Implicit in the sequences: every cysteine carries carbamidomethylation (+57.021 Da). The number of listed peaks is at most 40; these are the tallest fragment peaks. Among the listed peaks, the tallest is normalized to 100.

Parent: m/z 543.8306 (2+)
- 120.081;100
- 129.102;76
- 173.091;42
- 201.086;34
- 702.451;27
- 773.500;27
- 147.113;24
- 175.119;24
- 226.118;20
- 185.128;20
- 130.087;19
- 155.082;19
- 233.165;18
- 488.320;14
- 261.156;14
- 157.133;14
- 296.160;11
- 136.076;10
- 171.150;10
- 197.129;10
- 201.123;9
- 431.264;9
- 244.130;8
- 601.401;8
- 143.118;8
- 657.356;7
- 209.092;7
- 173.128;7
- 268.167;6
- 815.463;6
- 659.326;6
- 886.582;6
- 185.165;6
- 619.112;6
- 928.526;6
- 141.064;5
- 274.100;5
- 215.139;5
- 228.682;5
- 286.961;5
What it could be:
* EALATLVTLR [0.99]
Elemental formula: C48H87N13O15
Calculated monoisotopic mass: 1085.6445 Da
Explained intensity: 29%
Bond coverage: 6 of 9
Protein match: Transcriptional regulator, GntR family (Rmet_5550, Q1LBR7)
Location: 57-66
Marked peaks: 173.09: a2, 175.12: y1, 201.09: b2, 296.16: b3-H2O, 488.32: y4, 601.40: y5, 702.45: y6, 773.50: y7, 886.58: y8

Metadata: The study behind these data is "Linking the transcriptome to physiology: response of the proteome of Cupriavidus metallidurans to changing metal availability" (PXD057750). Organism(s): Cupriavidus metallidurans CH34. Experimental condition: medium: Tris-buffered mineral salt medium with sodium gluconate. Protein digestion was performed with trypsin. How were the spectra acquired? On Orbitrap Exploris 480, using HCD.